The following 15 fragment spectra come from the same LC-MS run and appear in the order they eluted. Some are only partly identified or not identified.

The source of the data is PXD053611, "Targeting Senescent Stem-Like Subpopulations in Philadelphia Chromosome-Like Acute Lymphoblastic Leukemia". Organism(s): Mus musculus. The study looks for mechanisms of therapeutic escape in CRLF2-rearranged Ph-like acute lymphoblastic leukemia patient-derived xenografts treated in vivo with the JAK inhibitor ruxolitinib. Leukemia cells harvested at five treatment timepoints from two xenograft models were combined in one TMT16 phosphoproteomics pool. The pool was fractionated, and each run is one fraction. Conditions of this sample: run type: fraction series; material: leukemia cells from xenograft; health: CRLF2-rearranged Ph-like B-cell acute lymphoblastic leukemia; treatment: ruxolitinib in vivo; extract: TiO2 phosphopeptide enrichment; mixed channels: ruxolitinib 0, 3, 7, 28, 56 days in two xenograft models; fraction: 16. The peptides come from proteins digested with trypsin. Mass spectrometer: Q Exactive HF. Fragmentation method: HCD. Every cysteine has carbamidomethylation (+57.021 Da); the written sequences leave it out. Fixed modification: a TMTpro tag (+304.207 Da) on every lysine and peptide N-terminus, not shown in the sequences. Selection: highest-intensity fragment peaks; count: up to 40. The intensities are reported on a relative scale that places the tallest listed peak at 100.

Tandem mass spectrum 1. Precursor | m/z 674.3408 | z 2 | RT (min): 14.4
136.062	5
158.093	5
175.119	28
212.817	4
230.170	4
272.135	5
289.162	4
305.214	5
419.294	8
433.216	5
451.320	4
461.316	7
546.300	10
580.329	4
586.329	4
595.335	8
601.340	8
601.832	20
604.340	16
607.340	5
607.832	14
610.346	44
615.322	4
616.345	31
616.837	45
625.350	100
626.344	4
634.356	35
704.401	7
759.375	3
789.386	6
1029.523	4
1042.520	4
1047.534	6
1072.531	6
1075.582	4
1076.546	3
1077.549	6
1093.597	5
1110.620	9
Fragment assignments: 625.35: prec-H3PO4++, 175.12: y1, 546.30: y5, 704.40: b4-H3PO4, 461.32: b1, 789.39: y8-H3PO4, 305.21: tag ion, 158.09: y1-NH3, 433.22: y4, 272.14: y2-NH3, 289.16: y2, 1075.58: b8-H3PO4, 615.32: y6-H3PO4
Rank 1: RSSS[Phospho]LGSNR (prob. 0.85); else RS[Phospho]SSLGSNR (prob. 0.05); else RSS[Phospho]SLGSNR (prob. 0.05)
The fragments leave the site open.

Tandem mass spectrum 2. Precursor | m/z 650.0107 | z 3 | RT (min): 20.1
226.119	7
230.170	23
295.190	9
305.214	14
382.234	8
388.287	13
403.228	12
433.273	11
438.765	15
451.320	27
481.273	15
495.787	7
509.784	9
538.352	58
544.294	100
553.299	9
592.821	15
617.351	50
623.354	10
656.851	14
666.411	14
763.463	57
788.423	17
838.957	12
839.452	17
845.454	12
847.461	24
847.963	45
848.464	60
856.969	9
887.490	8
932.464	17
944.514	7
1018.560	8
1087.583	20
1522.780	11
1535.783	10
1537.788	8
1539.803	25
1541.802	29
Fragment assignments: 544.29: b8-H3PO4++, 538.35: y2, 763.46: y4, 617.35: prec-H3PO4+++, 451.32: y1, 1087.58: b8-H3PO4, 788.42: b4-NH3, 481.27: b6++, 592.82: b9-H3PO4++, 305.21: tag ion, 656.85: b10-H3PO4++, 666.41: y3, 403.23: b4++, 433.27: b1, 295.19: b2++, 509.78: b7++, 382.23: y4++, 1018.56: b7, 887.49: b5-NH3, 226.12: internal-PQ, 944.51: b6-NH3
Rank 1: QRESVGGS[Phospho]PQSK (prob. 0.99)

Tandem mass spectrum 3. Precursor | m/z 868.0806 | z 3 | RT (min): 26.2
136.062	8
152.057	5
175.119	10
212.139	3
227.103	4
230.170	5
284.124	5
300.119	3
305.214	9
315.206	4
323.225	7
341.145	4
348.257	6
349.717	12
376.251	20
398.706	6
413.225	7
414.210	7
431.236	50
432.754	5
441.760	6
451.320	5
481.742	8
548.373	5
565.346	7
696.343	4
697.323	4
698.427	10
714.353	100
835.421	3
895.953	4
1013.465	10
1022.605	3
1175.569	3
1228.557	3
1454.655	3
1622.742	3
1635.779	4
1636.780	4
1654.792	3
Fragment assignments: 714.35: y7, 431.24: y4, 376.25: b1, 349.72: b4-H3PO4++, 1013.47: y10, 698.43: b4-H3PO4, 175.12: y1, 305.21: tag ion, 481.74: b6-H2O++, 414.21: y4-NH3, 413.23: y4-H2O, 398.71: b4++, 441.76: b6-H3PO4++, 348.26: a1, 284.12: internal-DPA, 697.32: y7-NH3, 227.10: internal-PE, 696.34: y7-H2O, 341.15: internal-PEN, 895.95: b15-H3PO4++, 315.21: b3++, 1454.66: y14, 835.42: prec-H3PO4+++, 1622.74: y16, 300.12: internal-PSD, 1228.56: y12
Rank 1: APRS[Phospho]PSPAPENTPSDPADQGAR (prob. 0.90)
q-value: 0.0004

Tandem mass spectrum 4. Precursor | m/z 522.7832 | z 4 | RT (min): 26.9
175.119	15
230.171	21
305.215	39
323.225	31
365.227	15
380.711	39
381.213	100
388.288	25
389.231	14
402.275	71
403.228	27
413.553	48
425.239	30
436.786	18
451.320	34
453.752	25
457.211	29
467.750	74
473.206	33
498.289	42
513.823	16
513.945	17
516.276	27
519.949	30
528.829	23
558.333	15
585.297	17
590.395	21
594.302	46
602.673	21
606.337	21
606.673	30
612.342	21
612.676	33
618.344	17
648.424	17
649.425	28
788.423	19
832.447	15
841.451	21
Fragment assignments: 467.75: b5++, 402.28: y4++, 594.30: b8-H3PO4++, 498.29: prec-H3PO4++++, 305.22: tag ion, 451.32: y1, 403.23: b4++, 516.28: b6++, 528.83: y7-H3PO4++, 590.40: y2-NH3, 788.42: b4-NH3, 436.79: y5-H3PO4++, 558.33: b2-NH3
Rank 1: RNTEEPSS[Phospho]PVRK (prob. 0.95)
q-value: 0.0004

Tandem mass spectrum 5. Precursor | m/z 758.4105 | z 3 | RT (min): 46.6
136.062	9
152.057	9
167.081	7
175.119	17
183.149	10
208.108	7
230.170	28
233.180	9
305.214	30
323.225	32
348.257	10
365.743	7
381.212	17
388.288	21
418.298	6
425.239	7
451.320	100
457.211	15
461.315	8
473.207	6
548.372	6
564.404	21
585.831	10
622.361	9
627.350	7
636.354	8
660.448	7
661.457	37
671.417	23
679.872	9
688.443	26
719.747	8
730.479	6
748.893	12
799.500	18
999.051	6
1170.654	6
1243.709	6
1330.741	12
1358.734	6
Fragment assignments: 451.32: y1, 661.46: y3, 305.21: tag ion, 688.44: b3, 671.42: b3-NH3, 564.40: y2, 1330.74: a11, 585.83: b9++, 679.87: b11++, 461.32: b1, 636.35: b10++, 365.74: y4-H3PO4++, 660.45: a3, 627.35: b10-H2O++, 1170.65: b9, 1358.73: b11, 730.48: y4-H3PO4
Rank 1: RINPPSSGGTSSS[Phospho]PIK (prob. 0.98)

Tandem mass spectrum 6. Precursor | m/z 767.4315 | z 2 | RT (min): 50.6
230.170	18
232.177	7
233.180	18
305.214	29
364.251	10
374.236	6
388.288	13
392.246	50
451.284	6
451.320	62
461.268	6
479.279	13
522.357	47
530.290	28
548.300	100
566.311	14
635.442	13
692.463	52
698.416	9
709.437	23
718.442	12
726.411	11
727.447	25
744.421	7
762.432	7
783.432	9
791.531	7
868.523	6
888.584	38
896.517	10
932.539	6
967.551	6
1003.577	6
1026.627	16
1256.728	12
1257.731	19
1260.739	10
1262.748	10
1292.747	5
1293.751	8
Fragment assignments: 548.30: b3-H3PO4, 451.32: y1, 692.46: y4, 392.25: b1, 522.36: y2, 888.58: y6, 305.21: tag ion, 635.44: y3, 479.28: b2, 718.44: prec-H3PO4++, 364.25: a1, 744.42: b5-H3PO4, 791.53: y5, 461.27: b2-H2O, 451.28: a2
Rank 1: SSS[Phospho]PVGLAK (prob. 0.99)

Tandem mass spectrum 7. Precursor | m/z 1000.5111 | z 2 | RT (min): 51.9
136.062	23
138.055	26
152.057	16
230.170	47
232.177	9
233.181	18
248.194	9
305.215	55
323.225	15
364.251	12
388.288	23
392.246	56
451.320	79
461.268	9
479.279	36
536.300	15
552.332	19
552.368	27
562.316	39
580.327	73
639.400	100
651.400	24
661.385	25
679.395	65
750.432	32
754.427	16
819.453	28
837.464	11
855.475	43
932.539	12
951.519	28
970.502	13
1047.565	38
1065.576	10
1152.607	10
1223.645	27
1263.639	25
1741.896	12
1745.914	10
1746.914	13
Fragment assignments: 639.40: y3, 451.32: y1, 580.33: b3, 679.40: b4, 392.25: b1, 305.22: tag ion, 855.48: y5, 562.32: b3-H2O, 1047.57: b8-H3PO4, 479.28: b2, 750.43: b5, 951.52: prec-H3PO4++, 819.45: b6-H3PO4, 552.37: y2, 1223.65: y9-H3PO4, 1263.64: b10-H3PO4, 661.39: b4-H2O, 651.40: a4, 552.33: a3, 754.43: y4, 970.50: y6, 364.25: a1, 932.54: b7-H3PO4, 837.46: y5-H2O, 1152.61: y8-H3PO4, 1065.58: y7-H2O, 461.27: b2-H2O
Rank 1: SSTVAS[Phospho]LDTDSTK (prob. 0.99)
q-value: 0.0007

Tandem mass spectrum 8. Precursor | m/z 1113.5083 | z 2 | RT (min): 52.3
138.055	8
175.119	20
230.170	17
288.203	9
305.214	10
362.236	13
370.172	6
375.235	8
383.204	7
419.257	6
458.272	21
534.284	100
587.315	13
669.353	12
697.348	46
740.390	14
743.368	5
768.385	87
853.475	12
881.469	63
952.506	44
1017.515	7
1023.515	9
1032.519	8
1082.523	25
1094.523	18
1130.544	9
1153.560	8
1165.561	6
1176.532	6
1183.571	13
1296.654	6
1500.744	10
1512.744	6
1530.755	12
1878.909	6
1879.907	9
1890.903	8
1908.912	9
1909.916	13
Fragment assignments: 534.28: b3, 768.39: b5, 881.47: b6, 697.35: b4, 952.51: b7, 458.27: y4-CH4SO, 175.12: y1, 740.39: a5, 362.24: b1, 587.32: y5-CH4SO, 669.35: a4, 853.48: a6, 305.21: tag ion, 288.20: y2, 375.24: y3, 419.26: b2, 1176.53: y11-H3PO4
Rank 1: GGDYALAPGS[Phospho]QSSEM[Oxidation]SLR (prob. 0.35); else GGDYALAPGSQSS[Phospho]EM[Oxidation]SLR (prob. 0.35); else GGDYALAPGSQS[Phospho]SEM[Oxidation]SLR (prob. 0.25)
The fragments leave the site open.

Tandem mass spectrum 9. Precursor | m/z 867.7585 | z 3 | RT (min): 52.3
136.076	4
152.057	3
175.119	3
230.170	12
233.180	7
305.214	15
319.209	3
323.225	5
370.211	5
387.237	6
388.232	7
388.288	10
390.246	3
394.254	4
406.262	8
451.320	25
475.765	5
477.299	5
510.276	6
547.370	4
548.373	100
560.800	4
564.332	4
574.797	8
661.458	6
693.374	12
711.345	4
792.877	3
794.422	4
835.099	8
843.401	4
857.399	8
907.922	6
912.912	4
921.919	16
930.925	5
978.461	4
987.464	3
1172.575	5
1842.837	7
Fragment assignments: 548.37: y2, 451.32: y1, 921.92: b14-H3PO4++, 305.21: tag ion, 693.37: b4, 406.26: b1, 857.40: b13-H3PO4++, 574.80: b8-H3PO4++, 835.10: prec-H3PO4+++, 1842.84: b14-H3PO4, 387.24: y4-NH3++, 510.28: b7-H3PO4++, 661.46: y3, 475.77: b6++, 477.30: b2, 711.35: b11-H3PO4++, 794.42: b5, 136.08: immonium Y, 564.33: b3, 978.46: b15-H3PO4++, 792.88: b12-H3PO4++
Rank 1: TASETRS[Phospho]EGSEYEEIPK (prob. 0.98)

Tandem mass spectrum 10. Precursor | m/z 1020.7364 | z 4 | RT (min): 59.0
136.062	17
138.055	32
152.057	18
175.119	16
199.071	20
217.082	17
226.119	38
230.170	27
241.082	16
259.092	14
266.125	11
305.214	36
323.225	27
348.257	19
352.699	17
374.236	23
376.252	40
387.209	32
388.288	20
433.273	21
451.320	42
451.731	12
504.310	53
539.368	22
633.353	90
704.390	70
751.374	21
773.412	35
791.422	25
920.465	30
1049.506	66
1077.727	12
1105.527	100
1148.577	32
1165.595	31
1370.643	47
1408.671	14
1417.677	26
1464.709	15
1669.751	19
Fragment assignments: 1105.53: y9, 633.35: b4, 704.39: b5, 1049.51: b8, 504.31: b3, 1370.64: y11, 376.25: b1, 226.12: y3++, 305.21: tag ion, 773.41: b6-H2O, 1148.58: b9, 920.47: b7, 1417.68: y26-H3PO4++, 791.42: b6, 751.37: y6, 433.27: b2, 199.07: internal-SE-H2O, 1669.75: y14, 348.26: a1, 217.08: internal-SE, 175.12: y1, 241.08: internal-EE-H2O, 259.09: internal-EE, 266.13: internal-HQ
Rank 1: AGAEASEEVPQTSLSSARPGT[Phospho]PSDHQPQEATQFER (prob. 0.30); else AGAEASEEVPQTS[Phospho]LSSARPGTPSDHQPQEATQFER (prob. 0.15); else AGAEASEEVPQTSLS[Phospho]SARPGTPSDHQPQEATQFER (prob. 0.15); else AGAEASEEVPQTSLSS[Phospho]ARPGTPSDHQPQEATQFER (prob. 0.15)
The fragments leave the site open.

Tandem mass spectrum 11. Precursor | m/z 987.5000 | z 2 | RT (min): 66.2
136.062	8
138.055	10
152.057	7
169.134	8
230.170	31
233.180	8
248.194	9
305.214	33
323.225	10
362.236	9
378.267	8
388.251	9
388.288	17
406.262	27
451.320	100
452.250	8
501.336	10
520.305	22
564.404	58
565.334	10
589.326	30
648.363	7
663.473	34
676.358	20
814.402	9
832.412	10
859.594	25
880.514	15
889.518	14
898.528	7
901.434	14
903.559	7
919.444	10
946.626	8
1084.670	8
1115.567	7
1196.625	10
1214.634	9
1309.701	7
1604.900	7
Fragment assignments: 451.32: y1, 564.40: y2, 663.47: y3, 305.21: tag ion, 589.33: b3-H3PO4, 406.26: b1, 859.59: y5, 520.31: b2, 676.36: b4-H3PO4, 946.63: y6, 378.27: a1
Rank 1: TNS[Phospho]SSS[Phospho]SPVVLK (prob. 0.35); else TNS[Phospho]SS[Phospho]SSPVVLK (prob. 0.25); else TNSS[Phospho]S[Phospho]SSPVVLK (prob. 0.10); else TNSS[Phospho]SS[Phospho]SPVVLK (prob. 0.10)
The fragments leave the site open.

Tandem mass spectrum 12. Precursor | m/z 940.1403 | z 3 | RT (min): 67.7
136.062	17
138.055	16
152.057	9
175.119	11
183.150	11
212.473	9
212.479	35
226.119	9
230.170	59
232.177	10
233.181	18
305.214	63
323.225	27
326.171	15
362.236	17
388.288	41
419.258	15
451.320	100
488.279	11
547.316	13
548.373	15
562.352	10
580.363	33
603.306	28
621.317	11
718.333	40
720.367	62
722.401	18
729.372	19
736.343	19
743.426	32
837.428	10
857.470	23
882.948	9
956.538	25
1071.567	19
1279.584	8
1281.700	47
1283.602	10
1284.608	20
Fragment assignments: 451.32: y1, 305.21: tag ion, 720.37: b9-H3PO4++, 1281.70: y8, 718.33: b5-H2O, 580.36: y2, 743.43: y3, 603.31: b4-H2O, 956.54: y5, 857.47: y4, 736.34: b5, 1071.57: y6, 362.24: b1, 326.17: internal-DPI, 419.26: b2, 488.28: b3-H2O, 621.32: b4, 562.35: y2-H2O, 882.95: b12-H3PO4++
Rank 1: GGSDDS[Phospho]SKDPIDVNYEK (prob. 0.60); else GGSDDSS[Phospho]KDPIDVNYEK (prob. 0.30); else GGS[Phospho]DDSSKDPIDVNYEK (prob. 0.10)
The fragments leave the site open.

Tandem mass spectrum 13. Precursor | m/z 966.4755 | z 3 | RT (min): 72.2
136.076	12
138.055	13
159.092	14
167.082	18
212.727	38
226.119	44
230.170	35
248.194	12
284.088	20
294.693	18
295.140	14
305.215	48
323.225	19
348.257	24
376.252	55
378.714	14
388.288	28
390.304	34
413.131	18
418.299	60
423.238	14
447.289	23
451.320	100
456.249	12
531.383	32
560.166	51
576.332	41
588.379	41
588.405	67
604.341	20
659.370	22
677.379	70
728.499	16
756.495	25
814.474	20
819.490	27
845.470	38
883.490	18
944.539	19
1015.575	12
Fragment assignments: 451.32: y1, 677.38: b4, 376.25: b1, 305.22: tag ion, 226.12: internal-PQ, 576.33: b3, 588.38: y2, 845.47: b6, 348.26: a1, 447.29: b2, 659.37: b4-H2O, 604.34: y8-H3PO4++, 814.47: y4, 944.54: b7, 883.49: y5-H3PO4, 294.69: y2++, 159.09: immonium W, 1015.58: b8
Rank 1: AAETPAVASCWSGPQVS[Phospho]PEHK (prob. 0.98)

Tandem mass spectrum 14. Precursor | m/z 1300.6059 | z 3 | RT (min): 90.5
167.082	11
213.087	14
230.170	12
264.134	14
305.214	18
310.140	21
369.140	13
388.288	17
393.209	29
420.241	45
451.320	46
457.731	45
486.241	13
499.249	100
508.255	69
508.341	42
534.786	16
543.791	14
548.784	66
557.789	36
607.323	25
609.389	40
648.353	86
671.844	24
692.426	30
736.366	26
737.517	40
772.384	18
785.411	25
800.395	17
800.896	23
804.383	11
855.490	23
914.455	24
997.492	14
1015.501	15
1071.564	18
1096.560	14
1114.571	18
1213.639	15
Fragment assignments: 499.25: b6-H2O++, 648.35: b3, 508.26: b6++, 548.78: b7-H2O++, 451.32: y1, 420.24: b1, 457.73: b5++, 508.34: y2, 609.39: y3, 557.79: b7++, 692.43: y4-CH4SO, 393.21: b4++, 736.37: b10++, 785.41: b4, 607.32: b8++, 671.84: b9++, 914.46: b5, 855.49: y5-CH4SO, 800.90: b11++ 13C, 310.14: internal-PPD, 1071.56: y7-CH4SO, 1114.57: b7, 305.21: tag ion, 772.38: y11-CH4SO++, 800.40: b11++, 1213.64: b8, 1015.50: b6, 1096.56: b7-H2O, 213.09: internal-PD, 997.49: b6-H2O, 804.38: y11++
Rank 1: DIDHETVVEEQIIGENS[Phospho]PPDYSEYM[Oxidation]TGK (prob. 0.90)
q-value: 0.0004

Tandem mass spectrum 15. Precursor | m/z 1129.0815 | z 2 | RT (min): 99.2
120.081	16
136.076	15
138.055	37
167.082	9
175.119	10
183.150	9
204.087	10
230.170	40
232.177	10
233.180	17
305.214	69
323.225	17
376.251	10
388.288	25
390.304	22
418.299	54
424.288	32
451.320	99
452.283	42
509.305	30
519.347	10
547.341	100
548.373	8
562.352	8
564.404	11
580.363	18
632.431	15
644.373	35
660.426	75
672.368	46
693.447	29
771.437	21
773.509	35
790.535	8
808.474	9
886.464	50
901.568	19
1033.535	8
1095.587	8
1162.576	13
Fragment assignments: 451.32: y1, 305.21: tag ion, 886.46: b5, 672.37: b3, 452.28: b1, 644.37: a3, 424.29: a1, 509.31: b2, 693.45: y3, 771.44: b4, 580.36: y2, 120.08: immonium F, 136.08: immonium Y, 1162.58: b7, 808.47: y4, 562.35: y2-H2O, 1095.59: y7, 1033.54: b6
Rank 1: FGYVDFESAEDLEK (prob. 0.99)
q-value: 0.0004